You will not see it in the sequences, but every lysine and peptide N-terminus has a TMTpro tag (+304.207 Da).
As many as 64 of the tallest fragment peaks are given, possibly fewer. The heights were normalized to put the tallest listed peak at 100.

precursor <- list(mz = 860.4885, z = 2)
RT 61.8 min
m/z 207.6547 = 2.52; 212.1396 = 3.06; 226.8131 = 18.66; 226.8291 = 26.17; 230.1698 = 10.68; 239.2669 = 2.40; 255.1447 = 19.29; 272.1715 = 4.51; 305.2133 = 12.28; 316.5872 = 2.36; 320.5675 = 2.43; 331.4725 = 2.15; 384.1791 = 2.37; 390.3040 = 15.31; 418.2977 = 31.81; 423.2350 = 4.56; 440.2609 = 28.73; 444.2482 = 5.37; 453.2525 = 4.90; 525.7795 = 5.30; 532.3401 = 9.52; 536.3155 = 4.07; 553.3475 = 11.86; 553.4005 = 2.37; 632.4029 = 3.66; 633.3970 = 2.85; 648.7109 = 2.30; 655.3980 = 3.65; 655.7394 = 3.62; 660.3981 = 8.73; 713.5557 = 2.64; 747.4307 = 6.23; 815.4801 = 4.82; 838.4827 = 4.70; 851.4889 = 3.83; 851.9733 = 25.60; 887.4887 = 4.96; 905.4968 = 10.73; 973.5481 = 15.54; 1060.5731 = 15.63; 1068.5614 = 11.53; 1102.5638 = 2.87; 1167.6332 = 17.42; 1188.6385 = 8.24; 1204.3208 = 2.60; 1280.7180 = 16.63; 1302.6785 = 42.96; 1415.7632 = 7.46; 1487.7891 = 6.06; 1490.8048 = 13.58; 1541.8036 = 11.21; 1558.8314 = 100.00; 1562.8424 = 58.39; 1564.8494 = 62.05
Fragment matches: 272.1715 = y2, 440.2609 = y4, 553.3475 = y5, 815.4801 = y7, 973.5481 = y9, 1060.5731 = y10, 1188.6385 = y11, 1302.6785 = y12, 418.2977 = b1, 532.3401 = b2, 660.3981 = b3, 747.4307 = b4, 905.4968 = b6, 1068.5614 = b7, 1167.6332 = b8, 1280.7180 = b9, 255.1447 = y2-NH3, 423.2350 = y4-NH3, 536.3155 = y5-NH3, 887.4887 = b6-H2O, 390.3040 = a1, 632.4029 = a3, 851.4889 = parent-H2O 2+, 851.9733 = parent-NH3 2+, 305.2133 = intact tag
Likeliest peptide: INQSGTYVLPAPR (confident)
Calculated mass: 1718.9640 Da
Mass error: -0.9 ppm
Bond coverage: 9 of 12
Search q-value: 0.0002
From protein: Putative lipoprotein (Bd0296, Q6MR05)
Position in protein: 1789-1801
Measured neutral mass: 1718.962 Da
Order not shown by the fragments: G5-T6, P10-A11, P12-R13

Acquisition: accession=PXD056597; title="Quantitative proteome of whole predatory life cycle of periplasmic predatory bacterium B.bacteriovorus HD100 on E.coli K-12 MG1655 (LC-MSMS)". organism=Bdellovibrio bacteriovorus HD100. The sample: strain: HD100 and K-12 MG1655; material: cell pellet; genotype: wild type; medium: Ca/HEPES buffer. The peptides result from digestion with trypsin. The mass spectrometer used for acquisition was Orbitrap Fusion Lumos.